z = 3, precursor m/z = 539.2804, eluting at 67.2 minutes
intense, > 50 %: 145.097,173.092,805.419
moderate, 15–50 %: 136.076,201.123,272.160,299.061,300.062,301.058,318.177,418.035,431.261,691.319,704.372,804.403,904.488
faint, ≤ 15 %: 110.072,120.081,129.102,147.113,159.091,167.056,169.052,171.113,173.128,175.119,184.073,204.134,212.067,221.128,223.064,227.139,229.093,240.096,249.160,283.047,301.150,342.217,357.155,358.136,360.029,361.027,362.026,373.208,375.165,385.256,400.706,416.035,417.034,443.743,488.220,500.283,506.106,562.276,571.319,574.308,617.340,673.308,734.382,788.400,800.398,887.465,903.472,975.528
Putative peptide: NNEIK[+114.0429]VIEC[+57.0215]NLR [fairly high, 90%]
PTMs: a diglycine remnant of ubiquitin on K5 and carbamidomethylation on C9
Calculated monoisotopic mass: 1614.8148 Da
Mass error: +2.8 ppm
Share of listed intensity explained: 10%
Backbone bonds with an ion: 7 of 11
Protein: Ammonium-dependent carbamoyl phosphate synthetase (A0A0F7SR08)
Residues: 1371-1382
Peak assignments: 175.119 is y1 +R | 562.276 is y4 +C[+57.0215]NL | 691.319 is y5 +E | 804.403 is y6 +I | 903.472 is y7 +V | 229.093 is b2 +NN | 358.136 is b3 +E | 673.308 is y5-H2O | 212.067 is b2-NH3

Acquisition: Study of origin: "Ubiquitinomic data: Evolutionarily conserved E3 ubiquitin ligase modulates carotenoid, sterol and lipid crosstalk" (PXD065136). The sample derives from Phaffia rhodozyma. Sample details: strain: CBS 6938; material: cells; time: 12 h culture; extract: K-ε-GG ubiquitin remnant peptide enrichment. Enzyme: trypsin. Mass spectrometer: Q Exactive HF-X. Fragmentation method: HCD.